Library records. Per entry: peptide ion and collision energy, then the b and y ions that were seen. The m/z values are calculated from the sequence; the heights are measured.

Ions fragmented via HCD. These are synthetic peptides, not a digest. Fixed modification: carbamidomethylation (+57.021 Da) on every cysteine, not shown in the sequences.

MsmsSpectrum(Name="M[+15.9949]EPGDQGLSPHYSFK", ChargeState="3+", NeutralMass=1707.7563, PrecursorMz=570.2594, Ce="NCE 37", MZ=[147.113,277.085,294.181,341.171,381.213,389.698,433.214,544.277,681.336,716.846,731.266,778.388,865.420,978.504,1035.526,1163.584,1335.633], int=[45,31,29,22,48,26,4,74,47,21,10,100,57,11,46,5,19], assignment=["y1","b2","y2","y5++","y3","y6++","y7++","y4","y5","y13++","b7","y6","y7","y8","y9","y10","y12"])

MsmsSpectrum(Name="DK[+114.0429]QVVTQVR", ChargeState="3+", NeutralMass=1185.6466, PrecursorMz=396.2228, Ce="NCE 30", MZ=[175.119,243.619,252.150,274.187,358.172,393.211,402.246,457.241,486.231,503.294,536.317,585.299,602.362,684.367,701.430,829.489], int=[29,2,1,9,13,1,16,2,34,100,1,24,41,2,7,1], assignment=["y1","b3++","y4++","y2","b2","b6++","y3","b7++","b3","y4","y8++","b4","y5","b5","y6","y7"])

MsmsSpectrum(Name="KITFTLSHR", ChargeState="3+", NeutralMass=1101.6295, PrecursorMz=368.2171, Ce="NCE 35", MZ=[156.593,175.119,200.109,242.186,256.651,312.178,343.234,380.709,399.210,490.302,512.294,591.350,613.342,760.410,861.458], int=[9,49,8,4,3,20,9,2,100,7,38,3,33,12,8], assignment=["y2++","y1","y3++","b2","y4++","y2","b3","y6++","y3","b4","y4","b5","y5","y6","y7"])

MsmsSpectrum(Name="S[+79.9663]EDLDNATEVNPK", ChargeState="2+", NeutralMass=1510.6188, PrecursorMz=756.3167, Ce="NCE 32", MZ=[147.113,244.166,297.048,358.208,412.075,457.277,525.159,550.783,586.320,687.367,758.404,825.266,872.447,987.474,1100.558,1215.585], int=[8,69,10,65,33,30,3,2,27,72,49,1,62,100,45,18], assignment=["y1","y2","b2","y3","b3","y4","b4","y10++","y5","y6","y7","b7","y8","y9","y10","y11"])

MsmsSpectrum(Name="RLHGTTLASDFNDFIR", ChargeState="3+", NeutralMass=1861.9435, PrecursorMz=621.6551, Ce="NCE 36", MZ=[175.119,204.129,232.640,270.192,283.164,288.203,333.688,390.230,407.251,425.748,435.271,464.273,550.298,565.320,664.341,666.368,779.452,811.410,850.489,926.437,1013.469,1052.548,1084.506], int=[47,17,19,3,20,14,53,25,21,5,58,16,28,15,55,86,35,81,6,44,100,20,67], assignment=["y1","b3++","b4++","b2","b5++","y2","b6++","b7++","b3","b8++","y3","b4","y4","b5","y5","b6","b7","y6","b8","y7","y8","b10","y9"])

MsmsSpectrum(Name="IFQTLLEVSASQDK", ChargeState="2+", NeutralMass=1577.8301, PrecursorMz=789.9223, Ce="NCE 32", MZ=[147.113,261.160,262.140,389.218,390.198,477.230,490.266,548.267,603.350,635.299,733.380,734.368,863.411,976.495,1089.579,1190.626,1318.685,1465.753], int=[6,23,9,16,10,31,15,20,7,56,2,44,63,100,33,55,15,4], assignment=["y1","b2","y2","b3","y3","y4","b4","y5","b5","y6","y13++","y7","y8","y9","y10","y11","y12","y13"])

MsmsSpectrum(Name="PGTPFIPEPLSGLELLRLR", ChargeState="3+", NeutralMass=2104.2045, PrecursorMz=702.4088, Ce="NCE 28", MZ=[155.081,175.119,256.129,500.250,613.334,633.898,698.420,746.946,803.488,877.022,925.549,976.072,1004.583], int=[11,1,25,3,8,7,1,100,16,11,57,3,6], assignment=["b2","y1","b3","b5","b6","y11++","y12++","y13++","y14++","y15++","y16++","y17++","y18++"])

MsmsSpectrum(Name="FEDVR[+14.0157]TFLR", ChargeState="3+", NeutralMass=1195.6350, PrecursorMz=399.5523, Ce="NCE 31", MZ=[175.119,277.118,288.203,353.722,403.256,435.271,460.769,525.291,536.319,762.378], int=[12,2,2,3,100,2,35,48,10,2], assignment=["y1","b2","y2","y5++","y6++","y3","y7++","y8++","y4","b6"])

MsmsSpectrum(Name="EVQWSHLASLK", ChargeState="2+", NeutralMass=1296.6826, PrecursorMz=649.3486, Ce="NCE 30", MZ=[147.113,229.118,260.197,334.708,347.229,357.177,418.266,471.264,531.350,535.293,543.256,584.827,630.288,668.409,755.441,767.347,880.431,941.520,951.468,1038.500,1069.579,1151.584], int=[36,18,12,2,24,33,22,12,17,35,2,17,2,32,87,5,8,100,11,6,38,6], assignment=["y1","b2","y2","y6++","y3","b3","y4","y8++","y5","y9++","b4","y10++","b5","y6","y7","b6","b7","y8","b8","b9","y9","b10"])

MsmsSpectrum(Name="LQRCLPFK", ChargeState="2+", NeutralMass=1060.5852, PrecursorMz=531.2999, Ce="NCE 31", MZ=[147.113,242.150,279.644,294.181,336.187,384.713,391.234,398.251,458.247,474.758,504.318,558.282,664.349,671.366,768.419,820.450,915.487,948.508], int=[48,5,4,15,19,28,59,6,3,12,3,25,4,100,3,11,63,8], assignment=["y1","b2","b4++","y2","b5++","b6++","y3","b3","b7++","y7++","y4","b4","y5","b5","b6","y6","b7","y7"])

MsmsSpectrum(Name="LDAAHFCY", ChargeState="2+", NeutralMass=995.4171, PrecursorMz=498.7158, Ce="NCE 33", MZ=[182.081,229.118,300.155,342.112,371.193,489.180,508.251,626.239,655.320,697.276,768.313,815.350,883.340], int=[100,50,5,15,1,10,13,37,12,14,36,4,52], assignment=["y1","b2","b3","y2","b4","y3","b5","y4","b6","y5","y6","b7","y7"])

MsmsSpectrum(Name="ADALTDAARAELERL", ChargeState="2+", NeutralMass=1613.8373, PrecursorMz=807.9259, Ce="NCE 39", MZ=[132.102,187.071,258.108,288.203,371.193,417.246,472.240,479.277,514.796,530.330,572.309,587.267,622.833,659.372,714.894,730.409,742.379,772.407,885.442,1085.522,1198.606,1327.649], int=[9,56,100,28,10,16,7,3,69,19,6,3,4,7,65,21,12,3,4,13,4,12], assignment=["y1","b2","b3","y2","b4","y3","b5","y8++","y9++","y4","y10++","b6","y11++","y5","y13++","y6","b14++","y14++","b9","b11","b12","b13"])

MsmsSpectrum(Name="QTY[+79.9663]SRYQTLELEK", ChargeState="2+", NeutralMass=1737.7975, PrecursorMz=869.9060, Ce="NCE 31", MZ=[147.113,230.114,276.155,389.239,518.282,631.366,675.790,732.414,755.353,796.853,805.877,1023.536,1350.573], int=[76,7,73,100,51,19,52,21,21,25,11,9,20], assignment=["y1","b2","y2","y3","y4","y5","b10++","y6","y11++","b12++","y12++","y8","b10"])

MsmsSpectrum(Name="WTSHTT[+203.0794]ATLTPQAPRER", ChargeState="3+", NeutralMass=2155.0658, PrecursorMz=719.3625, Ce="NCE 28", MZ=[175.119,288.134,314.680,427.236,512.225,534.301,557.315,584.825,613.273,620.344,772.407,822.931,853.464,891.461,934.977,954.512,985.500], int=[13,20,3,12,16,3,4,9,15,8,51,95,12,39,100,3,27], assignment=["y1","b2","y5++","y7++","b4","y9++","y4","y10++","b5","y11++","y12++","y13++","y7","y14++","y15++","y8","y16++"])